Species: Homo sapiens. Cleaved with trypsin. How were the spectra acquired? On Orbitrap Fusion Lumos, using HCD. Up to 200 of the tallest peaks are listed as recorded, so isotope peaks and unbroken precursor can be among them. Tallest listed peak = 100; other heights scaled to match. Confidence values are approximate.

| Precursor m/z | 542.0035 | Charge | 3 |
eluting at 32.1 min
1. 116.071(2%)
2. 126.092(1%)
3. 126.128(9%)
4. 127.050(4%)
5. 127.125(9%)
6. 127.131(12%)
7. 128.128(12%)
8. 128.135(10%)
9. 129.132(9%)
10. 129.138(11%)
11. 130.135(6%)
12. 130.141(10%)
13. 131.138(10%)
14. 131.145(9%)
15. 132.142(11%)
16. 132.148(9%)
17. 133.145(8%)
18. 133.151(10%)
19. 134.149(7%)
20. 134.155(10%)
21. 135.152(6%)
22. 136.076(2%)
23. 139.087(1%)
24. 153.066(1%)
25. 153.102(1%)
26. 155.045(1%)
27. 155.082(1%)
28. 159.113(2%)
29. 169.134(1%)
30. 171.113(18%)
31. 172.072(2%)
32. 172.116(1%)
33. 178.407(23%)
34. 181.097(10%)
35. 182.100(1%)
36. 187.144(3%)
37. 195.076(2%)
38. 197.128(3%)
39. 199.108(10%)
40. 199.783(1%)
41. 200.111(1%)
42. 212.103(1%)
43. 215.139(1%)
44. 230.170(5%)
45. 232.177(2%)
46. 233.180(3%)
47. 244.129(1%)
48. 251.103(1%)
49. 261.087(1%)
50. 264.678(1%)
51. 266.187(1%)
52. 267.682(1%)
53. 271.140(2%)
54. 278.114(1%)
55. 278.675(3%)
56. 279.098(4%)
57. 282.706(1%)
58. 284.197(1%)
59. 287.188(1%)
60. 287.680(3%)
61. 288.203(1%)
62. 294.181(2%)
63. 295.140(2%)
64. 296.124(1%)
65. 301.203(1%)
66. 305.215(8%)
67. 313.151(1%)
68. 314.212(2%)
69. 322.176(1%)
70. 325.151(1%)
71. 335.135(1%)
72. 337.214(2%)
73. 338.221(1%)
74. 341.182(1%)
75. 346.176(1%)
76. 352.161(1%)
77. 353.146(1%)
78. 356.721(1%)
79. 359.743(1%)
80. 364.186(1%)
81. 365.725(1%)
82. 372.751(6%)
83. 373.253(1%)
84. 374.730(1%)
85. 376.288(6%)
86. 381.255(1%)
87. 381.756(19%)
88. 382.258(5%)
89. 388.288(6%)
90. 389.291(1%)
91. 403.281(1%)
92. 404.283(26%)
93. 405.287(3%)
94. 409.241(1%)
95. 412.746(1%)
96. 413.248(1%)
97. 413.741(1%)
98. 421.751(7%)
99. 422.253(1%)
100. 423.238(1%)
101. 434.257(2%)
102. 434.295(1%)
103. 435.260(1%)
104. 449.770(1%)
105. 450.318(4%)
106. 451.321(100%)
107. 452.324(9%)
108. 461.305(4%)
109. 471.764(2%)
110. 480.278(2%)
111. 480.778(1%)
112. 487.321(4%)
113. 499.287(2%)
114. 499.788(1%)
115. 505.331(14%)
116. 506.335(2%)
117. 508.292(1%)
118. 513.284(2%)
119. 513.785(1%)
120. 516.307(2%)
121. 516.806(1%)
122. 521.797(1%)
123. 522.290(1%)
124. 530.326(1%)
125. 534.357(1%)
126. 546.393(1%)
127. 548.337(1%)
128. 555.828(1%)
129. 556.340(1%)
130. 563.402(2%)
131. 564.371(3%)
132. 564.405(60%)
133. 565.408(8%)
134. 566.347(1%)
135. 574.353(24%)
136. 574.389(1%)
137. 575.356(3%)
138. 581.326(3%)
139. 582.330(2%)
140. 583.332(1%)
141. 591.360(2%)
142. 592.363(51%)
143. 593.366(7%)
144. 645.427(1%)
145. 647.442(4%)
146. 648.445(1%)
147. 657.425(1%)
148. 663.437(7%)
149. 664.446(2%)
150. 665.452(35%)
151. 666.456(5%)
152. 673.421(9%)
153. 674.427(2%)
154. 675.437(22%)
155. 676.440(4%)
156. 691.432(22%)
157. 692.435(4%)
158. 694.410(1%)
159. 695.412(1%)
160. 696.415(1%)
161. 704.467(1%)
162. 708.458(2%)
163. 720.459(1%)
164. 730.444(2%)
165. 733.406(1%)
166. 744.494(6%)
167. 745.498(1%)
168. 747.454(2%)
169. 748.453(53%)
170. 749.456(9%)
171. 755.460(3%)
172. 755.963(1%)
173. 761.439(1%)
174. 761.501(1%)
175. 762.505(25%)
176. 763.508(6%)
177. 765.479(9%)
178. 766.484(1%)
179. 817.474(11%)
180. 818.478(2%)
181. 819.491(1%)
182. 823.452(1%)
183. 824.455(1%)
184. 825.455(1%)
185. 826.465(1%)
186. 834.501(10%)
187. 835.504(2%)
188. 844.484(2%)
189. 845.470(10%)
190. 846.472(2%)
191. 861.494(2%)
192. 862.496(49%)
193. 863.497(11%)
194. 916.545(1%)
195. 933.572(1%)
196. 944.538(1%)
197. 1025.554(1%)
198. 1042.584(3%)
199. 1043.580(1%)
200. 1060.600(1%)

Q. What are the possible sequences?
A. [TMTpro]-VTSVGNPTIK[TMTpro]
Reliability: secure
Close rivals: -

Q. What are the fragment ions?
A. 126.128 reporter ion, 127.125 reporter ion, 127.131 reporter ion, 128.128 reporter ion, 128.135 reporter ion, 129.132 reporter ion, 129.138 reporter ion, 130.135 reporter ion, 130.141 reporter ion, 131.138 reporter ion, 131.145 reporter ion, 132.142 reporter ion, 132.148 reporter ion, 133.145 reporter ion, 133.151 reporter ion, 134.149 reporter ion, 134.155 reporter ion, 135.152 reporter ion, 171.113 int PT-CO, 172.072 int GN, 172.116 int PT-CO iso1, 181.097 int PT-H2O, 182.100 int PT-H2O iso1, 187.144 int TI-CO, 197.128 int TI-H2O, 199.108 int PT, 200.111 int PT iso1, 212.103 int NP, 215.139 int TI, 244.129 int SVG, 271.140 int VGN, 282.706 y2^2+, 295.140 int NPT-H2O, 305.215 tag ion, 313.151 int NPT, 372.751 y4-H2O^2+, 373.253 y4-H2O^2+ iso1, 376.288 a1, 381.756 y4^2+, 382.258 y4^2+ iso1, 404.283 b1, 405.287 b1 iso1, 434.295 y1-NH3, 451.321 y1, 452.324 y1 iso1, 487.321 b2-H2O, 505.331 b2, 506.335 b2 iso1, 546.393 y2-H2O, 564.371 a3, 564.405 y2, 565.408 y2 iso1, 574.353 b3-H2O, 575.356 b3-H2O iso1, 592.363 b3, 593.366 b3 iso1, 647.442 y3-H2O, 648.445 y3-H2O iso1, 663.437 a4, 664.446 a4 iso1, 665.452 y3, 666.456 y3 iso1, 673.421 b4-H2O, 674.427 b4-H2O iso1, 691.432 b4, 692.435 b4 iso1, 720.459 a5, 730.444 b5-H2O, 744.494 y4-H2O, 745.498 y4-H2O iso1, 748.453 b5, 749.456 b5 iso1, 762.505 y4, 763.508 y4 iso1, 834.501 a6, 835.504 a6 iso1, 844.484 b6-H2O, 845.470 b6-NH3, 846.472 b6-NH3 iso1, 862.496 b6, 863.497 b6 iso1, 916.545 y6-NH3, 933.572 y6, 1042.584 b8-H2O, 1043.580 b8-H2O iso1, 1060.600 b8

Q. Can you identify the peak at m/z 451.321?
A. You are looking at y1 at m/z 451.321, which corresponds to the last residue (K), charge 1+.

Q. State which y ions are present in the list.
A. y1, y2, y3, y4 and y6.